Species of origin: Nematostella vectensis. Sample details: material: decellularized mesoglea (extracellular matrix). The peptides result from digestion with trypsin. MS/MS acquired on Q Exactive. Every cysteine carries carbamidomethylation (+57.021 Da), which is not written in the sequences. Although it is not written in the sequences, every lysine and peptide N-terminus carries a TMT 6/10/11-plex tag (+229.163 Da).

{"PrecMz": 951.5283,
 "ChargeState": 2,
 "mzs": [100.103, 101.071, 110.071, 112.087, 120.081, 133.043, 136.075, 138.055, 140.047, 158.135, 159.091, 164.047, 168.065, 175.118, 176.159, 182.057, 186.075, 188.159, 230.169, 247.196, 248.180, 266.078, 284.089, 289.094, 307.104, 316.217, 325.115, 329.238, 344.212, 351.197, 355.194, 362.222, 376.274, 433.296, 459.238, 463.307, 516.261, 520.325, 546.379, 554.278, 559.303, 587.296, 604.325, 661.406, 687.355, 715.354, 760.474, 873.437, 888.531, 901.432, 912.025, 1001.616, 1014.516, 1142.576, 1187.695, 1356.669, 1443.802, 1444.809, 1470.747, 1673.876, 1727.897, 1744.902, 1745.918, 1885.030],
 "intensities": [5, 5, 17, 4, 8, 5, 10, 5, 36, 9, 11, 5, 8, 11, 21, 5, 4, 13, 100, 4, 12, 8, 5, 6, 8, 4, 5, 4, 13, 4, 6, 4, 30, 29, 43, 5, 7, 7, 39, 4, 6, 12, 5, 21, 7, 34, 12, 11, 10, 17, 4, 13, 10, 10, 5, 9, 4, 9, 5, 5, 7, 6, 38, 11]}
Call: NDGAQWLQVDLGK [99%]
Modifications: only the fixed ones
Molecular formula: C79[13C]8H138N20[15N]2O25
Theoretical neutral mass: 1901.0413 Da
Error: +0.4 ppm
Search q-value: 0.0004
Ions assigned: 101.071 -> immonium Q, 159.091 -> immonium W, 230.169 -> whole tag, 316.217 -> a(1), 344.212 -> b(1), 376.274 -> y(1), 433.296 -> y(2), 459.238 -> b(2), 516.261 -> b(3), 546.379 -> y(3), 559.303 -> a(4), 587.296 -> b(4), 661.406 -> y(4), 687.355 -> a(5), 715.354 -> b(5), 760.474 -> y(5), 873.437 -> a(6), 888.531 -> y(6), 901.432 -> b(6), 1001.616 -> y(7), 1014.516 -> b(7), 1142.576 -> b(8), 1187.695 -> y(8), 1356.669 -> b(10), 1443.802 -> y(11)